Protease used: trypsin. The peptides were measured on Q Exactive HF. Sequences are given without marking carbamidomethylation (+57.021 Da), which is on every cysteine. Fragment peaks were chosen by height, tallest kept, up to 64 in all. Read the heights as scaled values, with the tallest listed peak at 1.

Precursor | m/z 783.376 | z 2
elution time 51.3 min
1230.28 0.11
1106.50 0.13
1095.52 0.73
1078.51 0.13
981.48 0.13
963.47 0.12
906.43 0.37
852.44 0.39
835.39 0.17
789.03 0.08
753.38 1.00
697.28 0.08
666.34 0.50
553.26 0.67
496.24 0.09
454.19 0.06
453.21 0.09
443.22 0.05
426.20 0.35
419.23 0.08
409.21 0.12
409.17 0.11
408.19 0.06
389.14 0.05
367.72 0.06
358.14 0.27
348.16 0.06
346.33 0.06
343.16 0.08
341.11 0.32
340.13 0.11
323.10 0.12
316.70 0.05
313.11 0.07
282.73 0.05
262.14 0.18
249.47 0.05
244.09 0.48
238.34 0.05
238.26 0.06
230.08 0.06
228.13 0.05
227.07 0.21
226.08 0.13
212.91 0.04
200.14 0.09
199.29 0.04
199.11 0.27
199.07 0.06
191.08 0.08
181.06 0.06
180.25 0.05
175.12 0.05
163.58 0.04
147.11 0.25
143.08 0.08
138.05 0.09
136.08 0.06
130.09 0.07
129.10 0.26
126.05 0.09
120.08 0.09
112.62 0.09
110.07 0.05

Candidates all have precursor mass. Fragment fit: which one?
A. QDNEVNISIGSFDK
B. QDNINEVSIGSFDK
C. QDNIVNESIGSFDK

B, that is, QDNINEVSIGSFDK. Matches (b and y ions) = 9 for A, 12 for B and 10 for C.

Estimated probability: 99%
Annotation: 753.38 is y7; 1095.52 is y10; 553.26 is y5; 666.34 is y6; 244.09 is b2; 852.44 is y8; 341.11 is b3-NH3; 358.14 is b3; 129.10 is y1-H2O; 147.11 is y1; 227.07 is b2-NH3; 262.14 is y2; 226.08 is b2-H2O; 981.48 is y9; 1078.51 is y10-NH3; 963.47 is y9-H2O; 409.21 is y3; 340.13 is b3-H2O; 453.21 is b4-H2O; 200.14 is internal NI-CO; 120.08 is imm. F; 496.24 is y4; 697.28 is b6-NH3; 343.16 is internal DNI; 130.09 is y1-NH3; 454.19 is b4-NH3; 230.08 is internal DN; 228.13 is internal NI